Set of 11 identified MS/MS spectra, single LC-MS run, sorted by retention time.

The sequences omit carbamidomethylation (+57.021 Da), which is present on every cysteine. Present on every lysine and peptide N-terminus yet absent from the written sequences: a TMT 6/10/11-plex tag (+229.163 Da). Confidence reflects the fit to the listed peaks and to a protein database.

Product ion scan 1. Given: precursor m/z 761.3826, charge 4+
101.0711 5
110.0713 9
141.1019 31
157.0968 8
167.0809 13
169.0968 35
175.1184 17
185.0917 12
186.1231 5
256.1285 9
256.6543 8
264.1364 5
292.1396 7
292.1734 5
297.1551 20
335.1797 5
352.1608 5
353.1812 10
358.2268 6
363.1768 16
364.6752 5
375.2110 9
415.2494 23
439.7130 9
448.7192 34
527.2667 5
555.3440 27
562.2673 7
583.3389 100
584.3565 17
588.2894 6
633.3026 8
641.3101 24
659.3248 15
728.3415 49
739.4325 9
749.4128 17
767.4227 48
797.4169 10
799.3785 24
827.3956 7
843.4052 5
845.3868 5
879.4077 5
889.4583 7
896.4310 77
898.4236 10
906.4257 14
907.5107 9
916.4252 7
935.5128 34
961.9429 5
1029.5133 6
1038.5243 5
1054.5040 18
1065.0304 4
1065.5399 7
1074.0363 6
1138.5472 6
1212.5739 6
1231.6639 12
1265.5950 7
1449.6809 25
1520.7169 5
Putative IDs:
1) GAGPAPSPAPAQPGHAPSPGGSAPASGGGSAHR | 99%
Modifications: only the fixed ones; Cleavages seen: 17 of 32; Measured neutral mass: 3041.501 Da
Marked peaks: 101.0711: imm(Q) | 110.0713: imm(H) | 141.1019: internal PA-CO | 157.0968: internal PS-CO | 167.0809: internal PS-H2O | 169.0968: internal PA | 175.1184: y1 | 185.0917: internal PS | 256.1285: internal APS | 264.1364: y5²⁺ | 292.1396: internal PGH | 297.1551: internal PAQ | 353.1812: internal PAPS | 358.2268: b2 | 363.1768: internal PGHA | 364.6752: y8²⁺ | 415.2494: b3 | 439.7130: y10-H2O²⁺ | 448.7192: y10²⁺ | 527.2667: y5 | 555.3440: a5 | 583.3389: b5 | 588.2894: internal PAQPGH | 633.3026: y15²⁺ | 641.3101: y7 | 728.3415: y8 | 739.4325: a7 | 749.4128: b7-H2O | 767.4227: b7 | 797.4169: b16²⁺ | 799.3785: y9 | 879.4077: y10-NH3 | 889.4583: b18²⁺ | 896.4310: y10 | 906.4257: y21²⁺ | 935.5128: b9 | 961.9429: y22-NH3²⁺ | 1029.5133: b22-H2O²⁺ | 1038.5243: b22²⁺ | 1054.5040: y12 | 1065.0304: b23-H2O²⁺ | 1065.5399: b23-H2O²⁺ isotope | 1074.0363: b23²⁺ | 1138.5472: y26²⁺ | 1231.6639: b12 | 1265.5950: y15 | 1449.6809: y17 | 1520.7169: y18

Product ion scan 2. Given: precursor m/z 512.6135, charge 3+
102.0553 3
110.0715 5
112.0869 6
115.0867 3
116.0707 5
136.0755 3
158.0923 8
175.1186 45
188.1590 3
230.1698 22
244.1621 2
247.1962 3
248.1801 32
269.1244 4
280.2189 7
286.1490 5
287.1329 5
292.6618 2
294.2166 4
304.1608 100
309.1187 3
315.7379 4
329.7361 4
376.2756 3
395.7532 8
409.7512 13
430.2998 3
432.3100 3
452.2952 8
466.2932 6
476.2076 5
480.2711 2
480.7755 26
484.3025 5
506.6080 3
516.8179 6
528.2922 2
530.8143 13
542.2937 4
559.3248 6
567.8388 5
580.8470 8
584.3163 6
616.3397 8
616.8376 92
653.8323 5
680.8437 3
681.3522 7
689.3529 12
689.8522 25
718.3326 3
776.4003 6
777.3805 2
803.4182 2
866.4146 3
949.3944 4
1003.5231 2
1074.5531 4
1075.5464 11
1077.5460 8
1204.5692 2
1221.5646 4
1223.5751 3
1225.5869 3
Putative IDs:
1) KACLEGDER | 99%
Modifications: only the fixed ones; Cleavages seen: 8 of 8; Measured neutral mass: 1534.819 Da
Marked peaks: 102.0553: imm(E) | 112.0869: imm(R-NH3) | 158.0923: y1-NH3 | 175.1186: y1 | 230.1698: intact tag | 286.1490: y2-H2O | 287.1329: y2-NH3 | 294.2166: b1²⁺ | 304.1608: y2 | 329.7361: b2²⁺ | 409.7512: b3²⁺ | 466.2932: b4²⁺ | 476.2076: y4 | 506.6080: prec-H2O³⁺ | 530.8143: b5²⁺ | 559.3248: b6²⁺ | 616.8376: b7²⁺ | 681.3522: b8²⁺ | 718.3326: y6 | 949.3944: y8

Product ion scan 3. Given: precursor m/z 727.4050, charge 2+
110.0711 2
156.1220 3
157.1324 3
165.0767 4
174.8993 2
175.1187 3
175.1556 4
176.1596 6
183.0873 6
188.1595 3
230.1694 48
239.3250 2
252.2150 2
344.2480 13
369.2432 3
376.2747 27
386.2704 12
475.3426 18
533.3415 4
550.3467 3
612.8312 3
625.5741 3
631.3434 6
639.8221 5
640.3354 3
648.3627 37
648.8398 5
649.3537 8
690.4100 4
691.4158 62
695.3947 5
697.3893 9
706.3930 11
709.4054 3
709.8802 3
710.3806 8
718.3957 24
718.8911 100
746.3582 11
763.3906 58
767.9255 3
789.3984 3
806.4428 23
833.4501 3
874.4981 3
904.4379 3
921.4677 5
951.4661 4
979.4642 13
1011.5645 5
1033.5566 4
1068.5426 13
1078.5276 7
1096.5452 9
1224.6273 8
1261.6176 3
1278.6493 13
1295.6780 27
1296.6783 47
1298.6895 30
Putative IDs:
1) RFDDSEVK | 99%
Modifications: only the fixed ones; Cleavages seen: 6 of 7; Measured neutral mass: 1452.795 Da
Marked peaks: 230.1694: intact tag | 376.2747: y1 | 386.2704: b1 | 475.3426: y2 | 533.3415: b2 | 631.3434: b3-NH3 | 648.3627: b3 | 691.4158: y4 | 718.3957: prec-H2O²⁺ | 718.8911: prec-NH3²⁺ | 746.3582: b4-NH3 | 763.3906: b4 | 806.4428: y5 | 904.4379: y6-NH3 | 921.4677: y6 | 951.4661: a6 | 979.4642: b6 | 1068.5426: y7 | 1078.5276: b7

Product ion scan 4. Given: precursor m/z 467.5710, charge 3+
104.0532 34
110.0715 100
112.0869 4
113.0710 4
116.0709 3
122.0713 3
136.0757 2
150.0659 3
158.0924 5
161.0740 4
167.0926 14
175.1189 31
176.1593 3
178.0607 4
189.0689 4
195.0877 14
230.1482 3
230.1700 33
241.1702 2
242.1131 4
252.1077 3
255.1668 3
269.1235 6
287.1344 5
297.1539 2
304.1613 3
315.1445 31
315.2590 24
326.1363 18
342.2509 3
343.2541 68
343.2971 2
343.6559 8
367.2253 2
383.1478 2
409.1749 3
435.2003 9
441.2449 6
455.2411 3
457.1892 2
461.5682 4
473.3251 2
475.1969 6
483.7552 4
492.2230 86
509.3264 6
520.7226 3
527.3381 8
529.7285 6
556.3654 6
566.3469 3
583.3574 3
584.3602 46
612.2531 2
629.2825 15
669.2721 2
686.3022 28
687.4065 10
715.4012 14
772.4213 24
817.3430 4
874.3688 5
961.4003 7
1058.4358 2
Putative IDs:
1) IPSGMGHGMER | 99%
Modifications: only the fixed ones; Cleavages seen: 10 of 10; Measured neutral mass: 1399.691 Da
Marked peaks: 104.0532: imm(M) | 110.0715: imm(H) | 112.0869: imm(R-NH3) | 158.0924: y1-NH3 | 161.0740: internal GM-CO | 167.0926: internal GH-CO | 175.1189: y1 | 189.0689: internal GM | 195.0877: internal GH | 230.1700: intact tag | 242.1131: internal PSG | 252.1077: internal GHG | 287.1344: y2-NH3 | 304.1613: y2 | 315.1445: y5²⁺ | 315.2590: a1 | 343.2541: b1 | 343.6559: y6²⁺ | 383.1478: internal GMGH | 409.1749: y7²⁺ | 435.2003: y3 | 455.2411: b7²⁺ | 461.5682: prec-H2O³⁺ | 475.1969: y4-NH3 | 483.7552: b8²⁺ | 492.2230: y4 | 509.3264: b3-H2O | 520.7226: y10-H2O²⁺ | 527.3381: b3 | 529.7285: y10²⁺ | 556.3654: a4 | 566.3469: b4-H2O | 584.3602: b4 | 612.2531: y5-NH3 | 629.2825: y5 | 669.2721: y6-NH3 | 686.3022: y6 | 687.4065: a5 | 715.4012: b5 | 772.4213: b6 | 817.3430: y7 | 874.3688: y8 | 961.4003: y9

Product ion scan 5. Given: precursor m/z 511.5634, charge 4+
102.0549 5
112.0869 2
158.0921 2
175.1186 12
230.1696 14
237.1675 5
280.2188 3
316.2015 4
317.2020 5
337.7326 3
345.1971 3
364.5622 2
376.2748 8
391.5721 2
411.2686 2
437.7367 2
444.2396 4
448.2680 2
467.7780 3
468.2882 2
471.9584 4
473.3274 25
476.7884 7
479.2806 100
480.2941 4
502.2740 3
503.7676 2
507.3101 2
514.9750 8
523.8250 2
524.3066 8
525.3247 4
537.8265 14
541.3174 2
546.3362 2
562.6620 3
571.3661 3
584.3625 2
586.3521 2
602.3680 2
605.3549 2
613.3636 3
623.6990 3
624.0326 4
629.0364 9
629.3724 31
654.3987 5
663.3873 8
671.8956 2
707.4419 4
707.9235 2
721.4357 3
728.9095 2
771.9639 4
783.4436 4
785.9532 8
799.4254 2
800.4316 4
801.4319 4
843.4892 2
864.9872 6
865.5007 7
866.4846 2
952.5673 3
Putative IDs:
1) KSFNRPPGVEPK | 99%
Modifications: only the fixed ones; Cleavages seen: 9 of 11; Measured neutral mass: 2042.224 Da
Marked peaks: 102.0549: imm(E) | 112.0869: imm(R-NH3) | 230.1696: intact tag | 237.1675: y2²⁺ | 337.7326: b2²⁺ | 364.5622: b5³⁺ | 376.2748: y1 | 411.2686: b3²⁺ | 448.2680: b8³⁺ | 467.7780: y7-H2O²⁺ | 468.2882: b4²⁺ | 473.3274: y2 | 476.7884: y7²⁺ | 507.3101: prec-NH3⁴⁺ | 524.3066: b10³⁺ | 537.8265: b5-NH3²⁺ | 546.3362: b5²⁺ | 584.3625: y3-H2O | 586.3521: b6-NH3²⁺ | 602.3680: y3 | 663.3873: b8-NH3²⁺ | 671.8956: b8²⁺ | 721.4357: b9²⁺ | 728.9095: y11²⁺ | 785.9532: b10²⁺ | 952.5673: y7

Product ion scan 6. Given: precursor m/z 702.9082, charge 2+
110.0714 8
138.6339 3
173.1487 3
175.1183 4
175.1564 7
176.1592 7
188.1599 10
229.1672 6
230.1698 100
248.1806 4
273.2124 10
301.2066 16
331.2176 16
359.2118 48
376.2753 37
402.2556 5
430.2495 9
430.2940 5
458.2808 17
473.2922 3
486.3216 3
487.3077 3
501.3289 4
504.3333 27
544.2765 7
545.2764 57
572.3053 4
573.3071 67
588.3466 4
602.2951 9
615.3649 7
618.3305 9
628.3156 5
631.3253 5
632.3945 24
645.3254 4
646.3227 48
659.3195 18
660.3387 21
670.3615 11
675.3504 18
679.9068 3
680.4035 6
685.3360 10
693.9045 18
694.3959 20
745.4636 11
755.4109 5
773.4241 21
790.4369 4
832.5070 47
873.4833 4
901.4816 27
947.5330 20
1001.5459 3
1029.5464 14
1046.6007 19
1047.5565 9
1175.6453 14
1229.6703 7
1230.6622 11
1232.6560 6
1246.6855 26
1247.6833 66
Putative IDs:
1) EVDSLQQK | 99%
Modifications: only the fixed ones; Cleavages seen: 7 of 7; Measured neutral mass: 1403.802 Da
Marked peaks: 230.1698: intact tag | 331.2176: a1 | 359.2118: b1 | 376.2753: y1 | 458.2808: b2 | 486.3216: y2-H2O | 487.3077: y2-NH3 | 504.3333: y2 | 573.3071: b3 | 615.3649: y3-NH3 | 632.3945: y3 | 660.3387: b4 | 693.9045: prec-H2O²⁺ | 694.3959: prec-NH3²⁺ | 755.4109: b5-H2O | 773.4241: b5 | 832.5070: y5 | 873.4833: a6 | 901.4816: b6 | 947.5330: y6 | 1001.5459: a7 | 1029.5464: b7 | 1046.6007: y7

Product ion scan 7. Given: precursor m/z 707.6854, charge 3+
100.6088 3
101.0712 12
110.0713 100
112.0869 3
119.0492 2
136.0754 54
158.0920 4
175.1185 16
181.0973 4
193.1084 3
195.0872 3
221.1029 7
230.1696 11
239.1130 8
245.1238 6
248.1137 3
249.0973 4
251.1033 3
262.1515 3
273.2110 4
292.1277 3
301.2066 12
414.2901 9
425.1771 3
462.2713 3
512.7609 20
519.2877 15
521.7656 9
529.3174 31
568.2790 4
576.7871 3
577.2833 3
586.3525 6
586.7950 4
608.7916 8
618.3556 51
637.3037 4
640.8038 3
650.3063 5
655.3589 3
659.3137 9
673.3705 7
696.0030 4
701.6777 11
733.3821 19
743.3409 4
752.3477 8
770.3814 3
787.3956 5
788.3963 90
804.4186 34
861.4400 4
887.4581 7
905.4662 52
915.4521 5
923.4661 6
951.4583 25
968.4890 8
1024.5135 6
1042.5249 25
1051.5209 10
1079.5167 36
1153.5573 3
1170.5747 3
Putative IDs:
1) ALDGSDYQHTADVGSLSR | 99%
Modifications: only the fixed ones; Cleavages seen: 14 of 17; Measured neutral mass: 2120.034 Da
Marked peaks: 101.0712: imm(Q) | 110.0713: imm(H) | 112.0869: imm(R-NH3) | 136.0754: imm(Y) | 158.0920: y1-NH3 | 175.1185: y1 | 221.1029: internal HT-H2O | 230.1696: intact tag | 239.1130: internal HT | 245.1238: y2-NH3 | 262.1515: y2 | 273.2110: a1 | 292.1277: internal YQ | 301.2066: b1 | 414.2901: b2 | 425.1771: internal HTAD | 512.7609: y10-H2O²⁺ | 519.2877: y5 | 521.7656: y10²⁺ | 529.3174: b3 | 576.7871: y11-H2O²⁺ | 577.2833: y11-NH3²⁺ | 608.7916: b9²⁺ | 618.3556: y6 | 650.3063: b10-H2O²⁺ | 655.3589: b5-H2O | 659.3137: b10²⁺ | 673.3705: b5 | 701.6777: prec-H2O³⁺ | 733.3821: y7 | 743.3409: b12-H2O²⁺ | 752.3477: b12²⁺ | 770.3814: b6-H2O | 787.3956: y8-NH3 | 788.3963: b6 | 804.4186: y8 | 887.4581: y9-H2O | 905.4662: y9 | 923.4661: a7 | 951.4583: b7 | 1024.5135: y10-H2O | 1042.5249: y10 | 1051.5209: a8 | 1079.5167: b8 | 1153.5573: y11-NH3 | 1170.5747: y11

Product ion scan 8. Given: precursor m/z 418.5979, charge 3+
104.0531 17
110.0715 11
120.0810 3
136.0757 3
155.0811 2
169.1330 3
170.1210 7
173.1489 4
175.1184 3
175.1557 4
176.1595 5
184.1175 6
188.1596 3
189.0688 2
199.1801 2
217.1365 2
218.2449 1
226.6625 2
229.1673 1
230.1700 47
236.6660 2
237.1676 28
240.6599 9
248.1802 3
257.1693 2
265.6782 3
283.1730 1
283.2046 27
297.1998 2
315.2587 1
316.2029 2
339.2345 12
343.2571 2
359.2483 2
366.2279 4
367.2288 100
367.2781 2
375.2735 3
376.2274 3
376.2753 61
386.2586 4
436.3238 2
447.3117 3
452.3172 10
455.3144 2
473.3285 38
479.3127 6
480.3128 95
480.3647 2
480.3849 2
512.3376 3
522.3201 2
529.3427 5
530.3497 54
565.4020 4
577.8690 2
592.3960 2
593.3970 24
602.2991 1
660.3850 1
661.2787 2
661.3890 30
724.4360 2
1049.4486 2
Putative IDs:
1) HLIMGPK | 99%
Modifications: only the fixed ones; Cleavages seen: 6 of 6; Measured neutral mass: 1252.772 Da
Marked peaks: 104.0531: imm(M) | 110.0715: imm(H) | 155.0811: internal GP | 184.1175: b1²⁺ | 189.0688: internal MG | 230.1700: intact tag | 237.1676: y2²⁺ | 240.6599: b2²⁺ | 265.6782: y3²⁺ | 297.1998: b3²⁺ | 339.2345: a1 | 359.2483: y1-NH3 | 367.2288: b1 | 376.2753: y1 | 452.3172: a2 | 455.3144: y2-H2O | 473.3285: y2 | 480.3128: b2 | 512.3376: y3-H2O | 530.3497: y3 | 565.4020: a3 | 593.3970: b3 | 661.3890: y4 | 724.4360: b4

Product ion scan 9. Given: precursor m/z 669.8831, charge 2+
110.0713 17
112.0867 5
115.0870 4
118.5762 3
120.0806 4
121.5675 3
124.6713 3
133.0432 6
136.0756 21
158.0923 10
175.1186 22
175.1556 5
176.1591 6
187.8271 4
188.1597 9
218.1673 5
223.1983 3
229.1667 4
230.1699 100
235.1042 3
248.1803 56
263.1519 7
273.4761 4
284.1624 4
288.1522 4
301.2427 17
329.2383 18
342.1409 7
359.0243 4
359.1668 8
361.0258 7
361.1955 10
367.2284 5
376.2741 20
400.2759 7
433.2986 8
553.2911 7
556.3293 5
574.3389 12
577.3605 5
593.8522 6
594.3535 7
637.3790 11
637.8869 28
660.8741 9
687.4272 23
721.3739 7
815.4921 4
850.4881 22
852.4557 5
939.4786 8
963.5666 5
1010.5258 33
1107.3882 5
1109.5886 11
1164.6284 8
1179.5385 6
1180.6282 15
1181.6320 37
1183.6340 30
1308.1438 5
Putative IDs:
1) VASSIYINSR | 99%
Modifications: only the fixed ones; Cleavages seen: 8 of 9; Measured neutral mass: 1337.752 Da
Marked peaks: 112.0867: imm(R-NH3) | 136.0756: imm(Y) | 158.0923: y1-NH3 | 175.1186: y1 | 230.1699: intact tag | 301.2427: a1 | 329.2383: b1 | 359.1668: y3-NH3 | 400.2759: b2 | 556.3293: b4-H2O | 574.3389: b4 | 660.8741: prec-H2O²⁺ | 687.4272: b5 | 850.4881: b6 | 852.4557: y7 | 939.4786: y8 | 963.5666: b7 | 1010.5258: y9 | 1164.6284: b9

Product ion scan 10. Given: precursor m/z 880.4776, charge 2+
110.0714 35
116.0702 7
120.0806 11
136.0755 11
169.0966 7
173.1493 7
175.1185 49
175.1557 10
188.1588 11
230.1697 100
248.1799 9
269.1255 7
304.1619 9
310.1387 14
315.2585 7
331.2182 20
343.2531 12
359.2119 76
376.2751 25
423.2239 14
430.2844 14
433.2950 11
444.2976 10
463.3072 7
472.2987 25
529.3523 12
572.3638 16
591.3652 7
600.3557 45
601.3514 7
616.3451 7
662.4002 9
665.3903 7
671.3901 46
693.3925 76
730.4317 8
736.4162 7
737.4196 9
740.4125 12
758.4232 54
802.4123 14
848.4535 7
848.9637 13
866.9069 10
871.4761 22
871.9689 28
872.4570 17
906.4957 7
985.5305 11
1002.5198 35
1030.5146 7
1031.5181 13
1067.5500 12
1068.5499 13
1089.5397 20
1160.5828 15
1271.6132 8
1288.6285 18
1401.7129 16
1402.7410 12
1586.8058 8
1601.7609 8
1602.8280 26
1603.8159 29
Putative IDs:
1) ELQASPPDLYIER | 99%
Modifications: only the fixed ones; Cleavages seen: 8 of 12; Measured neutral mass: 1758.941 Da
Marked peaks: 136.0755: imm(Y) | 175.1185: y1 | 230.1697: intact tag | 304.1619: y2 | 310.1387: internal PPD | 331.2182: a1 | 359.2119: b1 | 423.2239: internal PPDL | 444.2976: a2 | 472.2987: b2 | 572.3638: a3 | 600.3557: b3 | 671.3901: b4 | 693.3925: y5 | 730.4317: a5 | 740.4125: b5-H2O | 758.4232: b5 | 871.4761: prec-H2O²⁺ | 871.9689: prec-NH3²⁺ | 1002.5198: y8 | 1067.5500: b8 | 1068.5499: b8 isotope | 1089.5397: y9 | 1160.5828: y10 | 1271.6132: y11-NH3 | 1288.6285: y11 | 1401.7129: y12

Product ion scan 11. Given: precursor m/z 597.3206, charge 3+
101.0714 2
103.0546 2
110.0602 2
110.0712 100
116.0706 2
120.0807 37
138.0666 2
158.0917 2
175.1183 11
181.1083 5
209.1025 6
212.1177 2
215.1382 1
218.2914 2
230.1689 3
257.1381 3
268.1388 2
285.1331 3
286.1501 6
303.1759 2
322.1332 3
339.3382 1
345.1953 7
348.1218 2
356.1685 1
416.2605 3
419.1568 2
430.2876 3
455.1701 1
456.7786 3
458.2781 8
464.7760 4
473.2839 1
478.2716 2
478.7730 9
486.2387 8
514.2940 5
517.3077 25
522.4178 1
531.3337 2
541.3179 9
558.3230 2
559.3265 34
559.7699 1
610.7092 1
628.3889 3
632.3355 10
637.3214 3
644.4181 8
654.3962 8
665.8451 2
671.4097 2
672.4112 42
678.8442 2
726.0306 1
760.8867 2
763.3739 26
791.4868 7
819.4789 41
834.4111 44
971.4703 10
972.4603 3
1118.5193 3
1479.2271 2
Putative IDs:
1) DITLFHAMDTLQR | 99%
Modifications: only the fixed ones; Cleavages seen: 12 of 12; Measured neutral mass: 1788.940 Da
Marked peaks: 101.0714: imm(Q) | 110.0712: imm(H) | 120.0807: imm(F) | 158.0917: y1-NH3 | 175.1183: y1 | 181.1083: internal HA-CO | 209.1025: internal HA | 215.1382: internal IT | 230.1689: intact tag | 257.1381: internal FH-CO | 285.1331: internal FH | 286.1501: y2-NH3 | 303.1759: y2 | 345.1953: b1 | 348.1218: internal MDT | 356.1685: internal FHA | 416.2605: y3 | 419.1568: internal AMDT | 430.2876: a2 | 455.1701: internal HAMD | 458.2781: b2 | 478.7730: b6²⁺ | 486.2387: y8²⁺ | 514.2940: b7²⁺ | 517.3077: y4 | 531.3337: a3 | 541.3179: b3-H2O | 559.3265: b3 | 559.7699: y9²⁺ | 632.3355: y5 | 637.3214: b9²⁺ | 644.4181: a4 | 654.3962: b4-H2O | 672.4112: b4 | 678.8442: b10-H2O²⁺ | 763.3739: y6 | 791.4868: a5 | 819.4789: b5 | 834.4111: y7 | 971.4703: y8

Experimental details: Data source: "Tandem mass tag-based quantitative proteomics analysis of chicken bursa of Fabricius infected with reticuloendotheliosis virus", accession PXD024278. Taxonomy: Gallus gallus. Recorded for this sample: strain: specific-pathogen-free chicken; material: bursa of Fabricius; fraction: 5. Peptides were generated by digestion with trypsin. Spectra were recorded on Q Exactive Plus using HCD fragmentation.